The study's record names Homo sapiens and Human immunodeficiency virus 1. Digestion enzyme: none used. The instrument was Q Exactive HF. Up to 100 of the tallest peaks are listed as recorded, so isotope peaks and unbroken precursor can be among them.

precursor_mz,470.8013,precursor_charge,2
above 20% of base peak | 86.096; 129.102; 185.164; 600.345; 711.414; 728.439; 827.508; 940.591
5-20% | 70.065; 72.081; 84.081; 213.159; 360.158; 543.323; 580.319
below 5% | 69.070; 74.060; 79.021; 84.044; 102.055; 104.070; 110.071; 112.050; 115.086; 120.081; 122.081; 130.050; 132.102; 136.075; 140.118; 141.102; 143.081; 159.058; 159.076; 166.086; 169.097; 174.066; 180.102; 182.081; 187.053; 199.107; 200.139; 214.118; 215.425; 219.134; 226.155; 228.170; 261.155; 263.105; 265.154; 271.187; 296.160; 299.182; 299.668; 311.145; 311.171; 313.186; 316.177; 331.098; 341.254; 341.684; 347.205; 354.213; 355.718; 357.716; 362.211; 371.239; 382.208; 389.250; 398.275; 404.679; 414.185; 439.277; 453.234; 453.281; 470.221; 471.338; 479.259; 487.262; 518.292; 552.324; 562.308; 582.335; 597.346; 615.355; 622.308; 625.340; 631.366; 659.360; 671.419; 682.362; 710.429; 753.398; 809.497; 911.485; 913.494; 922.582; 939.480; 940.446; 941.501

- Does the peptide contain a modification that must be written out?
  No, nothing to report.

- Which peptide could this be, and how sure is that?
  IVKGPRGTL [near certain]

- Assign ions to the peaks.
  y7 728.439, a2 185.164, y6 600.345, imm L/I 86.096, precursor 940.591, y8 827.508, y7-NH3 711.414, imm K-NH3 84.081, b2 213.159, imm P 70.065, imm V 72.081, y5 543.323, internal VK 228.170, y1 132.102, y7-H2O^2 355.718, b4 398.275, imm T 74.060, b8 809.497, internal GT 159.076, y6-H2O 582.335, b3 341.254, y7-H2O 710.429, internal KGPR 439.277